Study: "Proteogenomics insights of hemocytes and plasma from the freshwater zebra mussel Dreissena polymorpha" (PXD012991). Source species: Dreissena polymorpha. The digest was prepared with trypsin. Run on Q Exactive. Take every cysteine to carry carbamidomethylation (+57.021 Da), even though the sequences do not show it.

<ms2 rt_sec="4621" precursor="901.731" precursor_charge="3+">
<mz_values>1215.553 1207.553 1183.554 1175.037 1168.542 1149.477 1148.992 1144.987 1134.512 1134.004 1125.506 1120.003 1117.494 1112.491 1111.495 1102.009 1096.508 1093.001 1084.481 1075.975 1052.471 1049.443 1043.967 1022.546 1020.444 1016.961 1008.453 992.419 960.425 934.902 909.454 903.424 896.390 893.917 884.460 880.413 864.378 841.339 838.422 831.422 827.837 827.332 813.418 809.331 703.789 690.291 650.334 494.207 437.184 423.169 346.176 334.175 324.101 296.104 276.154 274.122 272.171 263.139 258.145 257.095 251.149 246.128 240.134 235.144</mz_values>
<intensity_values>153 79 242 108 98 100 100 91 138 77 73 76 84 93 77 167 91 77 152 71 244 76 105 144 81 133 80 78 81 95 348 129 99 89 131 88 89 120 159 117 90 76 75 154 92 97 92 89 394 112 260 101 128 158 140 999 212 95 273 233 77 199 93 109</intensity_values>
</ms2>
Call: LCYVALDFEQEM[Oxidation]QIASTSSSLEK with a calcium ion in place of two protons (+37.947 Da) (unlocalised)
Confidence: fairly confident, 90%
Other possibilities: none in contention
Protein: Actin (DPMN_090958, A0A9D4QYS5)
Assignments:
ion	m/z
y2	276.154
y6	650.334
y8	838.422
y9	909.454
y10	1022.546
y16^2	934.902
y17^2	992.419
y19^2	1084.481
y20^2	1134.004
y21^2	1215.553
b2	274.122
b3	437.184
b9	1149.477
y2-H2O	258.145
y19-CH4SO^2	1052.471
y19-NH3^2	1075.975
y20-CH4SO^2	1102.009
y20-NH3^2	1125.506
a2	246.128
int YVA	334.175
int CYV	423.169
int CYVA	494.207
y20^2 iso1	1134.512